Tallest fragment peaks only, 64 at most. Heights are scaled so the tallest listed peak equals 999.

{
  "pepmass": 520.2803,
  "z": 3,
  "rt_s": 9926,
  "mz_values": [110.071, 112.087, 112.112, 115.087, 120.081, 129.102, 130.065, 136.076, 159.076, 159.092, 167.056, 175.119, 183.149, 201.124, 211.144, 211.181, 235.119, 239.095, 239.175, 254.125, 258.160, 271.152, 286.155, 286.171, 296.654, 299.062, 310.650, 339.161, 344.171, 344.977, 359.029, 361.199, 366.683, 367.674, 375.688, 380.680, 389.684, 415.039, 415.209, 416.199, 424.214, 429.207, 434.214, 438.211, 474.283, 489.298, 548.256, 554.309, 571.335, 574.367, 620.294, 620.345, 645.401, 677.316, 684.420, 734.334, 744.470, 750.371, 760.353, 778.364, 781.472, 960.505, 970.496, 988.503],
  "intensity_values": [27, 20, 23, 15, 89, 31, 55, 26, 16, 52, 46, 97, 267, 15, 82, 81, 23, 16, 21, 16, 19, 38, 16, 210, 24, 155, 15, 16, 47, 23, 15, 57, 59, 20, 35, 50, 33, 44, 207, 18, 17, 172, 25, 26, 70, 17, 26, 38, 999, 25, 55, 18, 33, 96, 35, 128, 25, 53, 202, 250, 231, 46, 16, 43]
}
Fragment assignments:
175.119 → y1
361.199 → y2
474.283 → y3
571.335 → y4
286.171 → y4++
684.420 → y5
781.472 → y6
271.152 → b2
434.214 → b3
620.294 → b4
310.650 → b4++
677.316 → b5
339.161 → b5++
778.364 → b6
389.684 → b6++
438.211 → b7++
988.503 → b8
344.171 → y2-NH3
554.309 → y4-NH3
254.125 → b2-NH3
760.353 → b6-H2O
380.680 → b6-H2O++
429.207 → b7-H2O++
970.496 → b8-H2O
750.371 → a6
960.505 → a8
159.076 → GT internal
183.149 → PI-CO internal
211.144 → PI internal
112.087 → imm R-NH3
136.076 → imm Y
159.092 → imm W
Proposed peptide: NRYWGTPIPIWR
Est. probability: 99%
PTMs: none; Formula: C75H107N21O16; Precursor mass error: -0.9 ppm; Intensity explained: 71%; Bonds covered: 10 of 11; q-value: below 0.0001; Species: Drosophila melanogaster; Residues whose order the peaks leave open: N1-R2

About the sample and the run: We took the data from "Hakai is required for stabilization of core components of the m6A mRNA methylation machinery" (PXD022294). The sample was prepared from Drosophila melanogaster. The sample: strain: S2R+; material: cells; genotype: control knockdown (lacZ dsRNA). Cleavage enzyme: trypsin. The instrument in this experiment was Q Exactive Plus; ions were fragmented by HCD.